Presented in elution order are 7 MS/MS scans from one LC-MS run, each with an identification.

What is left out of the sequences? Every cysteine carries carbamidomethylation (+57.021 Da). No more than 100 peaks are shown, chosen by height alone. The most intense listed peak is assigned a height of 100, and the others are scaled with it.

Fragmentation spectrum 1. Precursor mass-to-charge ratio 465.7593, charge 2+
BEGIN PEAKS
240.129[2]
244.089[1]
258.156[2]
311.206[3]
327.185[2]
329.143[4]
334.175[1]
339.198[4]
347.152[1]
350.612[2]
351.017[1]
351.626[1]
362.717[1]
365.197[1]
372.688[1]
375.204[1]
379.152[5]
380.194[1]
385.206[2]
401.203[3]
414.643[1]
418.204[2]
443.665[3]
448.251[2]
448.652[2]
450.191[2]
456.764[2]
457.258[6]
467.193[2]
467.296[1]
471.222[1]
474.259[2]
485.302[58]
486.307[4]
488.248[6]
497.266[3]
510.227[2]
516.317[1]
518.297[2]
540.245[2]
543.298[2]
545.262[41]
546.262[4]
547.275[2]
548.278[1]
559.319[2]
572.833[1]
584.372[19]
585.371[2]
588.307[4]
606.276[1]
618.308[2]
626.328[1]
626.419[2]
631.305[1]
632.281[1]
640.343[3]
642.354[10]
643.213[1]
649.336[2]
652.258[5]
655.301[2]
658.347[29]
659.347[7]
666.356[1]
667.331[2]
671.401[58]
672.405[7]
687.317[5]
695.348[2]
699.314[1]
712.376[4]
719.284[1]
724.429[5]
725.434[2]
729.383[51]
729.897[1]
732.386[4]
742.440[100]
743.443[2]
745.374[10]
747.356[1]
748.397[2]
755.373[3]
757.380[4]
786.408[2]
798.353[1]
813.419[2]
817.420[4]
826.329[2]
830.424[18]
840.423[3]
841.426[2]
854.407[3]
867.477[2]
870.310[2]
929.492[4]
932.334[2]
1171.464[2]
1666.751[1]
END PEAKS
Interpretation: STASVPAAVK, probability 0.90
Peak annotations: 329.143: b4-H2O, 339.198: internal VPAA, 347.152: b4, 362.717: y8-H2O^2, 485.302: y5, 486.307: y5 isotope, 584.372: y6, 585.371: y6 isotope, 667.331: b8-H2O, 671.401: y7, 672.405: y7 isotope, 724.429: y8-H2O, 725.434: y8-H2O isotope, 742.440: y8, 743.443: y8 isotope

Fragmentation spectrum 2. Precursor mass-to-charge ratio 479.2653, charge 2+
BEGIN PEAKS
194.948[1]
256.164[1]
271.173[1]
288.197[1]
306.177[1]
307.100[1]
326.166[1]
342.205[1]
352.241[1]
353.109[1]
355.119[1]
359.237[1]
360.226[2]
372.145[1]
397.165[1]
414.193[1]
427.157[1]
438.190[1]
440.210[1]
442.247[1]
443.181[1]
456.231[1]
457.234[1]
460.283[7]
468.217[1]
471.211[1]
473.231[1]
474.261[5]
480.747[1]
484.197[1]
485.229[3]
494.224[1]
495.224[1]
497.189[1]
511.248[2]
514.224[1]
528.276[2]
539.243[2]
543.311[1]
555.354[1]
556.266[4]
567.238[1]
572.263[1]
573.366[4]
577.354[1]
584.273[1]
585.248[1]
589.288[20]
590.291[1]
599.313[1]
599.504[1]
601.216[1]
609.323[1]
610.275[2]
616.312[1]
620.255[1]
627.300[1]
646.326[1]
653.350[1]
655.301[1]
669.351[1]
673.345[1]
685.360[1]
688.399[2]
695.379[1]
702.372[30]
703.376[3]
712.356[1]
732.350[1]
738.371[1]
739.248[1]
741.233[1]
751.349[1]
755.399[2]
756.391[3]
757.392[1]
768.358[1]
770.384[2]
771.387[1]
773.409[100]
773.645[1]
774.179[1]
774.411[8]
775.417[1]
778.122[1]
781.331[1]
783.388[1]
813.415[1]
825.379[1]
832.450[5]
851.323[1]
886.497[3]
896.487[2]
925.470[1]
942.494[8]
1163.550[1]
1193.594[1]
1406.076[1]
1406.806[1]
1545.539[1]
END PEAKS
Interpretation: AIALDNAAAK, probability 0.99
Peak annotations: 256.164: b3, 271.173: y3-H2O, 360.226: y4, 414.193: internal ALDN, 474.261: y5, 572.263: y6-NH3, 589.288: y6, 590.291: y6 isotope, 669.351: b7, 702.372: y7, 703.376: y7 isotope, 755.399: y8-H2O, 756.391: y8-NH3, 757.392: y8-NH3 isotope, 773.409: y8, 774.411: y8 isotope, 775.417: y8 2nd isotope, 886.497: y9

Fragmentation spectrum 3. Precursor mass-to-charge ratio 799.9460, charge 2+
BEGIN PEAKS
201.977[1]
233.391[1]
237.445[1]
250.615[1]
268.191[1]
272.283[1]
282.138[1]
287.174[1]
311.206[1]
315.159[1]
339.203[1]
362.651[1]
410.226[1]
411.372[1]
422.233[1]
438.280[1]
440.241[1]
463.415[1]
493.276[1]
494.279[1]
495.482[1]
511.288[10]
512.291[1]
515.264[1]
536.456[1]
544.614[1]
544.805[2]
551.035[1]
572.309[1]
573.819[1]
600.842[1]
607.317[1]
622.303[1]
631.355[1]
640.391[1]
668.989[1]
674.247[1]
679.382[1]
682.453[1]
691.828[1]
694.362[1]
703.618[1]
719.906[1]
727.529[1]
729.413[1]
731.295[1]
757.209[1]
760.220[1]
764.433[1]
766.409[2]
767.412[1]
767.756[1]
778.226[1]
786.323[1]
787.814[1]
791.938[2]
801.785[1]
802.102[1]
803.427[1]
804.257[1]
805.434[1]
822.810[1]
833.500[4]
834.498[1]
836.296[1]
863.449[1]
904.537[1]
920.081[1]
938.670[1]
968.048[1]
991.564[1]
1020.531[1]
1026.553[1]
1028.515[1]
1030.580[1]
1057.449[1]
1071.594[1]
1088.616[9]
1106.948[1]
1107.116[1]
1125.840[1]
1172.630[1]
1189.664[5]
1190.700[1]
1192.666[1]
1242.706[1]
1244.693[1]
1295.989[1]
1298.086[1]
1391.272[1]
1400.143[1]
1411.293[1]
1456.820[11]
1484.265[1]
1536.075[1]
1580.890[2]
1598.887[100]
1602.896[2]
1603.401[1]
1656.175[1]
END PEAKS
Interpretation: AAPVATPSAPPKPAAPR, probability 0.90
Peak annotations: 311.206: a4, 339.203: b4, 493.276: b6-H2O, 494.279: b6-H2O isotope, 511.288: b6, 512.291: b6 isotope, 544.805: b12^2, 719.906: y15-H2O^2, 764.433: y16^2, 766.409: b9, 767.412: b9 isotope, 833.500: y8, 834.498: y8 isotope, 863.449: b10, 904.537: y9, 991.564: y10, 1071.594: b12-NH3, 1088.616: b12, 1172.630: y12-NH3, 1189.664: y12, 1242.706: y13-H2O, 1456.820: y15

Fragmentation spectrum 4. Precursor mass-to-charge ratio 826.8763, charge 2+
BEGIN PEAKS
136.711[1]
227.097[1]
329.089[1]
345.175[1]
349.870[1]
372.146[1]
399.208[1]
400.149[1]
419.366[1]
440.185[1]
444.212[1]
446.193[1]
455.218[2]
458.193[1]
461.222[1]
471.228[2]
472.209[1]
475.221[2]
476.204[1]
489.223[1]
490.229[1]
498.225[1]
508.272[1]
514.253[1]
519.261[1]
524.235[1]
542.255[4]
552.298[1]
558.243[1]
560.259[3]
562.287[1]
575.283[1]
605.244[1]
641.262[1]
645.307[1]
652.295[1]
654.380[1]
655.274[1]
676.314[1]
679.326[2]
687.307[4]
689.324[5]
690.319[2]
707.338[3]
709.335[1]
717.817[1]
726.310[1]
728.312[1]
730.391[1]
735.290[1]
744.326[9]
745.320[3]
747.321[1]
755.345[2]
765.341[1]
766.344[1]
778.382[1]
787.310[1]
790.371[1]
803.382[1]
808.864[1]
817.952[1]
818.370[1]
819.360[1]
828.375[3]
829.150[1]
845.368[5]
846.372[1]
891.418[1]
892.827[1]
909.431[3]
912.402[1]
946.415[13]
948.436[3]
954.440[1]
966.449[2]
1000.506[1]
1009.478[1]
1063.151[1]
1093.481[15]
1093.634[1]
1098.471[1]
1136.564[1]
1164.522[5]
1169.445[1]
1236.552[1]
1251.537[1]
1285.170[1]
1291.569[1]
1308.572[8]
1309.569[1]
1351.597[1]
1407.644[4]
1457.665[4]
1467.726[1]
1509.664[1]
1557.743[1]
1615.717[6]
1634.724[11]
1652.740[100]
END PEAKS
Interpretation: SGTVGSAFTTGPDGGGER, probability 0.99
Peak annotations: 345.175: b4, 458.193: y5-NH3, 471.228: b6-H2O, 475.221: y5, 489.223: b6, 490.229: b6 isotope, 542.255: b7-H2O, 560.259: b7, 687.307: y7, 689.324: b8-H2O, 707.338: b8, 726.310: y8-H2O, 744.326: y8, 790.371: b9-H2O, 818.370: precursor-NH3^2, 845.368: y9, 846.372: y9 isotope, 891.418: b10-H2O, 909.431: b10, 946.415: y10, 948.436: b11-H2O, 966.449: b11, 1093.481: y11, 1164.522: y12, 1251.537: y13, 1291.569: y14-NH3, 1308.572: y14, 1309.569: y14 isotope, 1407.644: y15, 1652.740: precursor

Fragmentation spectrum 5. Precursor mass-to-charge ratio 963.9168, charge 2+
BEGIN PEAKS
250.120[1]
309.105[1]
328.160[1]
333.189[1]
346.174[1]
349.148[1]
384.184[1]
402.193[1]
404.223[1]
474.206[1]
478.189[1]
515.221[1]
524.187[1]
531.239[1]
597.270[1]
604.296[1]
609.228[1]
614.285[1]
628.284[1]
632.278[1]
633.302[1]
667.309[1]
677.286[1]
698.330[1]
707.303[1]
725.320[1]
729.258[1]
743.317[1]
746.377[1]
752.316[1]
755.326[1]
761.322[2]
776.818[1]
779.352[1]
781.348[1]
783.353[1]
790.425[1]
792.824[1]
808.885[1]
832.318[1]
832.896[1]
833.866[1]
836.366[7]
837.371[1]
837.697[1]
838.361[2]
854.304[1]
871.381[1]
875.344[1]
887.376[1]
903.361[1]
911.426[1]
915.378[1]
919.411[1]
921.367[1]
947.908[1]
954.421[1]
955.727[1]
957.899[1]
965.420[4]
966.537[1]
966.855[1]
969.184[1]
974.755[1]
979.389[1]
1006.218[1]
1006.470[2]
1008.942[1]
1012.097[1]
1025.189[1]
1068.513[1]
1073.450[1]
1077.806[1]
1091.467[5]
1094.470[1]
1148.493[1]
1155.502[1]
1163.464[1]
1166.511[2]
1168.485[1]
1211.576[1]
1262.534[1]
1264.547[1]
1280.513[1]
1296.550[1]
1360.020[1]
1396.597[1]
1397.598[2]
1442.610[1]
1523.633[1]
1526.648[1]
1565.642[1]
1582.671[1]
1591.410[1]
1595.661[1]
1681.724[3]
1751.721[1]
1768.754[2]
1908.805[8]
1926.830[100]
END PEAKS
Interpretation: SASVGETECGIGNTCAWK, probability 0.90
Peak annotations: 333.189: y2, 384.184: b5-H2O, 402.193: b5, 404.223: y3, 531.239: b6, 614.285: b7-H2O, 632.278: b7, 743.317: b8-H2O, 761.322: b8, 779.352: y6, 836.366: y7, 837.371: y7 isotope, 903.361: b9-H2O, 921.367: b9, 1006.470: y9, 1073.450: b11-H2O, 1091.467: b11, 1148.493: b12, 1166.511: y10, 1262.534: b13, 1396.597: y12, 1523.633: b15, 1565.642: y14-NH3, 1582.671: y14, 1681.724: y15, 1751.721: y16-NH3, 1768.754: y16, 1926.830: precursor

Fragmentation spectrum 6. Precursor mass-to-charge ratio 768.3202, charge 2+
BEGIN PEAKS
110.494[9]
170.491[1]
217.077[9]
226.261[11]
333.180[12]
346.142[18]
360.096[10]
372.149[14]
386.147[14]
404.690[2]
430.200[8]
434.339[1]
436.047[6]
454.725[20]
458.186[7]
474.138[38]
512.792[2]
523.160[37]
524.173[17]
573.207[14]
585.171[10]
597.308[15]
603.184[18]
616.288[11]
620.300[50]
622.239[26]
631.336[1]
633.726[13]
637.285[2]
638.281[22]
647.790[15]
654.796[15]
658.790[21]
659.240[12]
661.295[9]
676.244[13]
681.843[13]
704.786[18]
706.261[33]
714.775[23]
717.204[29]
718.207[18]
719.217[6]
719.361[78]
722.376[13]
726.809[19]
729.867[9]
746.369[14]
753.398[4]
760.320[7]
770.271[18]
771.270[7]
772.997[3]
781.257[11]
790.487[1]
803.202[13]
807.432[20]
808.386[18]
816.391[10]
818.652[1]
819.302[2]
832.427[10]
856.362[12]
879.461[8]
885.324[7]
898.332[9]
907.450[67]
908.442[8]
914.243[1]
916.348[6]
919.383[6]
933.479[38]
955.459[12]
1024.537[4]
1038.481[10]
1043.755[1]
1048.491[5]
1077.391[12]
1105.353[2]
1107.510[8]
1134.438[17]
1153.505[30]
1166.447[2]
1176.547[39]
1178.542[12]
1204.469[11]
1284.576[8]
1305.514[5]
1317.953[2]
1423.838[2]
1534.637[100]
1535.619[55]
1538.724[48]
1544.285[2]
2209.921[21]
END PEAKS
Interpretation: DEDAGDDVVSEATGR, probability 0.90
Peak annotations: 360.096: b3, 585.171: b6-H2O, 603.184: b6, 620.300: y6, 637.285: y13-H2O^2, 719.361: y7, 898.332: b9-H2O, 916.348: b9, 933.479: y9, 1048.491: y10, 1176.547: y12

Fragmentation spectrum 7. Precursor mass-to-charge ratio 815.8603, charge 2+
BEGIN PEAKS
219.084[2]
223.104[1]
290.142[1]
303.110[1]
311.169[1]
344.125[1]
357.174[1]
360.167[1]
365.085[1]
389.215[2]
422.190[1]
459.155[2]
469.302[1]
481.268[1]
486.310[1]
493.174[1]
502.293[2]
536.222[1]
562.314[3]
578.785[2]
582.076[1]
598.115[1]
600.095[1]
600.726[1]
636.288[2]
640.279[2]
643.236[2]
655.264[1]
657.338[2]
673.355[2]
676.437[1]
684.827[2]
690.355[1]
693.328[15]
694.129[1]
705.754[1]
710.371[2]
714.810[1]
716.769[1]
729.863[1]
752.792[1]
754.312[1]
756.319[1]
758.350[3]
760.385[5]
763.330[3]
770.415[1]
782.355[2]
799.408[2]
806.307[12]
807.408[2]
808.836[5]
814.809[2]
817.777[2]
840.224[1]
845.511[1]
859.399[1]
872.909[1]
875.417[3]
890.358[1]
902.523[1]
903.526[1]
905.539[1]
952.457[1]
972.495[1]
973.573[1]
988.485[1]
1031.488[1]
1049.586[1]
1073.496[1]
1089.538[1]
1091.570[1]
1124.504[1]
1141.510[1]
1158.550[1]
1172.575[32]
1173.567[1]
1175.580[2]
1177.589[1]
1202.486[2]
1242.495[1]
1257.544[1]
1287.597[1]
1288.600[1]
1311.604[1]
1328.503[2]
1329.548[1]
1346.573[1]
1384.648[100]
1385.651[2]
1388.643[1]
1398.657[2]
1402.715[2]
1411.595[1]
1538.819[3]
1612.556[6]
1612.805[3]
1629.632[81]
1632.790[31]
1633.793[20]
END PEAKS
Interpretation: DMPDPSLDEEIGAGGK, probability 0.99
Peak annotations: 219.084: a2, 344.125: b3, 389.215: y5, 459.155: b4, 502.293: y6, 643.236: b6, 756.319: b7, 758.350: y15^2, 760.385: y8, 875.417: y9, 988.485: y10, 1172.575: y12, 1242.495: b11, 1287.597: y13, 1288.600: y13 isotope, 1384.648: y14, 1385.651: y14 isotope

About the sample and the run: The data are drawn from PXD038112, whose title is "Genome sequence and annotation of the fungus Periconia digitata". Sample organism: Periconia digitata. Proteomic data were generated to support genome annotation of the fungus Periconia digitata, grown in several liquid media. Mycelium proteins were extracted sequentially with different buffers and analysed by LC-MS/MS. Sample conditions: strain: Y3 (CNCM I-4278); material: mycelium. The digestion used trypsin. Measurements were performed with timsTOF Pro as the instrument.